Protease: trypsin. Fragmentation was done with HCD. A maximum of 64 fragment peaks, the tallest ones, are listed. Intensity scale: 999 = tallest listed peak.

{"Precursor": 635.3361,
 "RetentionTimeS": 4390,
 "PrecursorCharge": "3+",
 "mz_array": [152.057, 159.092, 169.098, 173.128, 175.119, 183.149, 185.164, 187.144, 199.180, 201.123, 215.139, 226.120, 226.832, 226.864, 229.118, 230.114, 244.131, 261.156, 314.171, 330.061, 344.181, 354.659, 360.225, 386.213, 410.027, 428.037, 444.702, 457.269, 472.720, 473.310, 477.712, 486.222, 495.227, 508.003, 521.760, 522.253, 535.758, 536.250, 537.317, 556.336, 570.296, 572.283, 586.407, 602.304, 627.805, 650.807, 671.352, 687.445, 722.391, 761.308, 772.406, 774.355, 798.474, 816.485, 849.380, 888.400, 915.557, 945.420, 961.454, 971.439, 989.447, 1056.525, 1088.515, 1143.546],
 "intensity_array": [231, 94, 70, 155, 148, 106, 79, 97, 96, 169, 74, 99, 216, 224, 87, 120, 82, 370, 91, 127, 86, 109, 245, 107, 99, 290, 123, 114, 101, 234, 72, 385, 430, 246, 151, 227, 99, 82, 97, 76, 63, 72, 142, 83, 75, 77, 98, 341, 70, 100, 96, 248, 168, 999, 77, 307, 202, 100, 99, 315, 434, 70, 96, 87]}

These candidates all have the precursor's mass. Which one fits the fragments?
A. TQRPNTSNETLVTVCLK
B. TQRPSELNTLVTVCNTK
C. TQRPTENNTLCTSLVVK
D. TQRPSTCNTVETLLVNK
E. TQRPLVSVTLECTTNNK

Option D: TQRPSTCNTVETLLVNK. b and y ion matches: 3 for A, 3 for B, 4 for C, 16 for D and 3 for E.

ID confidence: 99%
Peak assignments: 261.156: y2, 360.225: y3, 473.310: y4, 687.445: y6, 816.485: y7, 915.557: y8, 230.114: b2, 386.213: b3, 570.296: b5, 671.352: b6, 774.355: b7, 888.400: b8, 444.702: b8 2+, 989.447: b9, 495.227: b9 2+, 1088.515: b10, 244.131: y2-NH3, 798.474: y7-H2O, 971.439: b9-H2O, 486.222: b9-H2O 2+, 535.758: b10-H2O 2+, 536.250: b10-NH3 2+, 650.807: b12-H2O 2+, 961.454: a9, 173.128: int(TV-CO), 187.144: int(TL-CO), 201.123: int(TV), 215.139: int(TL), 229.118: int(VE), 344.181: int(ETL), 457.269: int(ETLL)